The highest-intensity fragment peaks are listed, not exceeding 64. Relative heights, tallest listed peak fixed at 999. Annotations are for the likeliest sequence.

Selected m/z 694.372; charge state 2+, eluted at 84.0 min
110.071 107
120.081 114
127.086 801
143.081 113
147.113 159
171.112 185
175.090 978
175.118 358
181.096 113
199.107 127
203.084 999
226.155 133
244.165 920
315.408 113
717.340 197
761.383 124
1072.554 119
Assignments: y1 (147.113), y2 (244.165), y7 (761.383), b2 (203.084), y2-H2O (226.155), a2 (175.090), internal PT-CO (171.112), internal PT-H2O (181.096), internal PT (199.107)
Rank 1: AMLPTLESGMIPK [90%]
Calculated mass: 1386.7251 Da | Intensity explained: 66% | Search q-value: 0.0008

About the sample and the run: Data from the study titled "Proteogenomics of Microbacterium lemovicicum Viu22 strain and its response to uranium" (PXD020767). The sample comes from Microbacterium sp. LEw-1055. Recorded for this sample: strain: Viu22. The proteins had been digested by trypsin. MS/MS acquired on Q Exactive HF.